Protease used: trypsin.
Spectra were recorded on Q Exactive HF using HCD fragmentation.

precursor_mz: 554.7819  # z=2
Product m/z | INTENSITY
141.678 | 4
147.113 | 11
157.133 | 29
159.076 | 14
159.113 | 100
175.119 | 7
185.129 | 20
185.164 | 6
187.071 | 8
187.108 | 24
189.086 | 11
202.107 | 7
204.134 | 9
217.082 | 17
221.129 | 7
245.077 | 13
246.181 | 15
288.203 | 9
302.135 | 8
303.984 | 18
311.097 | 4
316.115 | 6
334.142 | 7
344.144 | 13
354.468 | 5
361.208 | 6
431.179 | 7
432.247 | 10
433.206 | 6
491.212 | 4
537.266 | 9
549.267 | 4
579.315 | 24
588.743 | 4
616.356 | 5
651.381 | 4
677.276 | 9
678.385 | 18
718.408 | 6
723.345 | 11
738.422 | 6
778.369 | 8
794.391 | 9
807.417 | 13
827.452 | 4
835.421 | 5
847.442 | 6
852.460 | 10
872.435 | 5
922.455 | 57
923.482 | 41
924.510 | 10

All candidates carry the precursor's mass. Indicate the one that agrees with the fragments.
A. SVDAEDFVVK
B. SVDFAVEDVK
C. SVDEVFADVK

C (SVDEVFADVK). Matched fragment ions of the b and y series: 6 for A, 7 for B and 11 for C.

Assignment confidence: 99%
Assignments: 147.113 y1 +K | 246.181 y2 +V | 361.208 y3 +D | 432.247 y4 +A | 579.315 y5 +F | 678.385 y6 +V | 807.417 y7 +E | 922.455 y8 +D | 187.108 b2 +SV | 302.135 b3 +D | 431.179 b4 +E | 159.113 a2 | 159.076 internal AD-CO | 187.071 internal AD | 217.082 internal DE-CO | 245.077 internal DE | 334.142 internal FAD | 344.144 internal VDE | 433.206 internal VFAD | 491.212 internal DEVF